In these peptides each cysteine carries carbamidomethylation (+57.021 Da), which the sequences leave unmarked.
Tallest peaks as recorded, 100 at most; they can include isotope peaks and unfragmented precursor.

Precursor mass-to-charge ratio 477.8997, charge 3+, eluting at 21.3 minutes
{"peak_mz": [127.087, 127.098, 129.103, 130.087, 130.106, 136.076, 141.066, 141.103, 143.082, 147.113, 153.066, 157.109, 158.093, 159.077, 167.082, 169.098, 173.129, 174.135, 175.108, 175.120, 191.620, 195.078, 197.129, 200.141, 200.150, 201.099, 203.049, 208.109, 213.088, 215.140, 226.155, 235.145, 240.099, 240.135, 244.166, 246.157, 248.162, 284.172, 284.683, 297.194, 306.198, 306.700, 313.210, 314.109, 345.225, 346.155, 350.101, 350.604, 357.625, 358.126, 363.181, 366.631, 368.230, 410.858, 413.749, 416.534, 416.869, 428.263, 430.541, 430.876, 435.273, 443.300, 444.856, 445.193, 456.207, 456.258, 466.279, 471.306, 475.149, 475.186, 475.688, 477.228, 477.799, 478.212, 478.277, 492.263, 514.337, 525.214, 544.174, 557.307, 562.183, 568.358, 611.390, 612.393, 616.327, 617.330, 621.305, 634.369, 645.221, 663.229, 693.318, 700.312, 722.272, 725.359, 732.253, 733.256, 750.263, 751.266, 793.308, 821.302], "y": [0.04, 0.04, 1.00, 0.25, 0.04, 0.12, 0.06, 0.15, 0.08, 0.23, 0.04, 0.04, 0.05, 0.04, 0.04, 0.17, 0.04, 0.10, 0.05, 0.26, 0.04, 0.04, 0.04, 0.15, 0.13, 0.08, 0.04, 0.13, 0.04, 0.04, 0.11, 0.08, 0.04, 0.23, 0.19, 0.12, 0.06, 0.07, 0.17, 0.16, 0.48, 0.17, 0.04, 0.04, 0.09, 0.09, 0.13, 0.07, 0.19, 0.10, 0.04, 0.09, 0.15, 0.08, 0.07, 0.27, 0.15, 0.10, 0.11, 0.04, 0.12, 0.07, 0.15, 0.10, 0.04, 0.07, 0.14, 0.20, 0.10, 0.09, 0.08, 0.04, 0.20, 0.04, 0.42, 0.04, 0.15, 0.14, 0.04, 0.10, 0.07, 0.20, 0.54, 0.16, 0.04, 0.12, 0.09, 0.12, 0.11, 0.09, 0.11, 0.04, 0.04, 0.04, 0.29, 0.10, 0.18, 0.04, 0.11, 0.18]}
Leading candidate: M[Oxidation]TEN[Ammonia-loss]STSAPAAKPK
Posterior probability: 0.70
Measured neutral mass: 1430.677 Da
Assigned peaks: 129.10 [y1-H2O] | 130.09 [y1-NH3] | 130.11 [y1-H2O isotope] | 147.11 [y1] | 226.16 [y2-H2O] | 240.14 [APA internal] | 244.17 [y2] | 297.19 [AKP internal] | 306.20 [y6(2+)] | 306.70 [y6(2+) isotope] | 368.23 [PAAK internal] | 443.30 [y4] | 475.15 [b4] | 514.34 [y5] | 544.17 [b5-H2O] | 562.18 [b5] | 611.39 [y6] | 612.39 [y6 isotope] | 645.22 [b6-H2O] | 663.23 [b6] | 722.27 [a7] | 732.25 [b7-H2O] | 733.26 [b7-H2O isotope] | 750.26 [b7] | 751.27 [b7 isotope] | 793.31 [a8] | 821.30 [b8]

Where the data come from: Taxonomy: Homo sapiens. Recorded for this sample: strain: A375 melanoma cell line; material: cells; extract: streptavidin enrichment of biotinylated proteins. The protein sample was treated with trypsin for digestion. Measured on Q Exactive (HCD).